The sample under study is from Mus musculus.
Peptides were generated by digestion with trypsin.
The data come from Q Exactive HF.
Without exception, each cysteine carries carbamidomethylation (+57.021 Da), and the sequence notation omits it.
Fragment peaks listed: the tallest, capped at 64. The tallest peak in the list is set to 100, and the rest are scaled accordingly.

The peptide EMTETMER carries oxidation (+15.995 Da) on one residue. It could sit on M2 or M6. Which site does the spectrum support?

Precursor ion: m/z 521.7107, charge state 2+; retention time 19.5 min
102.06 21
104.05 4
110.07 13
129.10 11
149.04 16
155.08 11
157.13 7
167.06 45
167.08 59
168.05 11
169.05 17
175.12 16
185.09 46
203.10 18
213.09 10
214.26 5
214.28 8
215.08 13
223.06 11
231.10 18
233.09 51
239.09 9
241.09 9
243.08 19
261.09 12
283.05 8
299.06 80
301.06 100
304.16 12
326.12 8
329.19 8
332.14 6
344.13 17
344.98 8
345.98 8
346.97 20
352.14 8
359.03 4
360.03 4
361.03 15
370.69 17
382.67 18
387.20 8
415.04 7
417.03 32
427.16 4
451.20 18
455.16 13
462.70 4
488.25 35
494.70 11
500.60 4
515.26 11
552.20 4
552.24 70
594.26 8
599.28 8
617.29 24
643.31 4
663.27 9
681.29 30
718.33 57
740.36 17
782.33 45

The evidence from y4+ at 552.24, y5+ at 681.29 and y6+ at 782.33 fits M6 and not M2. The site is M6, and the peptide is written EMTETM[+15.9949]ER.

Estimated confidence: 0.99
What each peak is: 175.12 is y1+, 304.16 is y2+, 451.20 is y3+, 552.24 is y4+, 681.29 is y5+, 782.33 is y6+, 261.09 is b2+, 387.20 is y3-CH4SO+, 488.25 is y4-CH4SO+, 617.29 is y5-CH4SO+, 663.27 is y5-H2O+, 332.14 is y5-H2O++, 718.33 is y6-CH4SO+, 382.67 is y6-H2O++, 243.08 is b2-H2O+, 344.13 is b3-H2O+, 102.06 is a1+, 233.09 is a2+, 104.05 is immonium M